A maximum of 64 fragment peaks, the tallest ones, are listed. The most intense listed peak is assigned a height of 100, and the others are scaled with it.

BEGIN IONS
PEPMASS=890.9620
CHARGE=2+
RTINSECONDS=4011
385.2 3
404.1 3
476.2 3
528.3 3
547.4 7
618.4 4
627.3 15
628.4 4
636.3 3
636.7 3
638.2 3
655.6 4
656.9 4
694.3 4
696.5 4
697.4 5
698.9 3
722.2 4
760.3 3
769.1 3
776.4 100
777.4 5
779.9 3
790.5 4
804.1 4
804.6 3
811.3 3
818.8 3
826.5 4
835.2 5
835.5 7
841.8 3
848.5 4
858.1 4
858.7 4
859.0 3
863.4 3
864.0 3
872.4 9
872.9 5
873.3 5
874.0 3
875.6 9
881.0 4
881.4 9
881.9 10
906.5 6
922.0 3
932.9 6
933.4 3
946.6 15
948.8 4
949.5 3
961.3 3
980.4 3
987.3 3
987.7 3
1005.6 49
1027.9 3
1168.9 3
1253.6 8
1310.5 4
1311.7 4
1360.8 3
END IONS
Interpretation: IVEEGPPIAVPQQTM(+15.99)R [0.90]
Formula: C77H129N21O25S
Theoretical neutral mass: 1779.9189 Da
Intensity explained: 54%
Bond coverage: 4 of 15
From protein: Acetyl-CoA carboxylase (AB1Y20_000719, A0AB34K683)
Protein positions: 283-298
Species: Prymnesium parvum
Observed mass: 1779.909 Da
Order not fixed by the main ion series: I1-G5, P6-I8, P11-R16
Marked peaks: 776.4: y6 | 1005.6: b10 | 627.3: y11++ | 946.6: y8 | 881.9: precursor-H2O++ | 875.6: y7 | 1253.6: y11 | 835.5: b8 | 906.5: b9 | 777.4: y6 13C | 694.3: a7 | 987.7: b10-H2O | 528.3: b5

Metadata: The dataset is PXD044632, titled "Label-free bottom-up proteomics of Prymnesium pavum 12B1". Sample organism: Prymnesium parvum. The sample: strain: 12B1; material: lyophilized cell pellet; extract: tryptic peptides (urea/SDS lysate). Digested with trypsin. Acquisition: CID on Orbitrap Fusion. MS2 resolution: low (0.5 m/z tolerance).